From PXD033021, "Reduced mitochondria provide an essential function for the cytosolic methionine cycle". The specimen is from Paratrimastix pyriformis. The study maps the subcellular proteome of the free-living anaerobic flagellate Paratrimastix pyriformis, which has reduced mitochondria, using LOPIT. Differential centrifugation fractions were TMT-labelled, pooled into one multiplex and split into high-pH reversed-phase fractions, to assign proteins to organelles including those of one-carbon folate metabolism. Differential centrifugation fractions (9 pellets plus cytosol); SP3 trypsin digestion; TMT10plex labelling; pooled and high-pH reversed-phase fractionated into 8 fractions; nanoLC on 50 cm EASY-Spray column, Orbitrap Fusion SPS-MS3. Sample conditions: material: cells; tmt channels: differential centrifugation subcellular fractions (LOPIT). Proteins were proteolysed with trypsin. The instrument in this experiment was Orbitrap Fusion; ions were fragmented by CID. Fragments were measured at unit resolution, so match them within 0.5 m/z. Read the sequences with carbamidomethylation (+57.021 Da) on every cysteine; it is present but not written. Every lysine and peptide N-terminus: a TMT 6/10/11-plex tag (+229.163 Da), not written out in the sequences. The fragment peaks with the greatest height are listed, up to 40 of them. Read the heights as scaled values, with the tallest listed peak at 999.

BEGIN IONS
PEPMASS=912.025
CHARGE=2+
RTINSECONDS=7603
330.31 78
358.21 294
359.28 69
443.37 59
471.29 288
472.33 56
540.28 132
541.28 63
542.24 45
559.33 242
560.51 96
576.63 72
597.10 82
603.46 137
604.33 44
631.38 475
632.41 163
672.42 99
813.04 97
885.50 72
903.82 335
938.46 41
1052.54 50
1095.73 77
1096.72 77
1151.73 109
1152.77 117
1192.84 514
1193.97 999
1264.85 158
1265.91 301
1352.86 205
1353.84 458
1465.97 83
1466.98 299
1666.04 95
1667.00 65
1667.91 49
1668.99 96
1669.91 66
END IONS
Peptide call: QICPPINVLPSLSR
Conf.: 99%
Lower-ranked matches: none
Formula: C78[13C]4H140N21[15N]O22S
Theoretical neutral mass: 1822.0338 Da
Matched intensity: 49%
Bonds covered: 8 of 13
Protein's organism: Paratrimastix pyriformis
Precursor neutral mass: 1822.035 Da
Fragment assignments:
a1: 330.31
b1: 358.21
b1 M+1: 359.28
b2: 471.29
b2 M+1: 472.33
y5: 559.33
y5 M+1: 560.51
y11(2+): 597.10
a3: 603.46
b3: 631.38
b3 M+1: 632.41
y6: 672.42
y8: 885.50
b6: 938.46
b7: 1052.54
y10: 1095.73
b8: 1151.73
y11: 1192.84
b9: 1264.85
y12: 1352.86
y13: 1465.97